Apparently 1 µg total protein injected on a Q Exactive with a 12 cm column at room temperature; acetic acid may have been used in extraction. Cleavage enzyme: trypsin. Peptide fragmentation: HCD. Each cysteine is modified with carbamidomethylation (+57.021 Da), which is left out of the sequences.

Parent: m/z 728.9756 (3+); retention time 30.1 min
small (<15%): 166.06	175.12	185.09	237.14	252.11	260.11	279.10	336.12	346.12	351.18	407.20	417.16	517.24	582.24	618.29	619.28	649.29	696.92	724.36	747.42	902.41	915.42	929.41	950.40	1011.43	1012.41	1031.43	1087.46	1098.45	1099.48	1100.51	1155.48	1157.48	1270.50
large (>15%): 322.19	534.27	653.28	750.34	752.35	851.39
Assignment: VHNCAAVYDGSCTTDPDFR
Confidence: 99%
Modifications: only the fixed ones
Elemental formula: C90H133N27O33S2
Precursor mass error: +2.2 ppm
Order taken from the database: V1-H2, C4-A5, P16-D17
Explained peaks: 175.12 -> y1, 322.19 -> y2, 534.27 -> y4, 649.29 -> y5, 750.34 -> y6, 851.39 -> y7, 1011.43 -> y8, 1098.45 -> y9, 1155.48 -> y10, 1270.50 -> y11, 237.14 -> b2, 351.18 -> b3, 582.24 -> b5, 653.28 -> b6, 752.35 -> b7, 915.42 -> b8, 1087.46 -> b10, 517.24 -> y4-NH3, 1012.41 -> b9-H2O, 1157.48 -> b11-NH3, 724.36 -> a7, 252.11 -> int. HN, 279.10 -> int. YD, 336.12 -> int. YDG, 346.12 -> int. NCA, 417.16 -> int. NCAA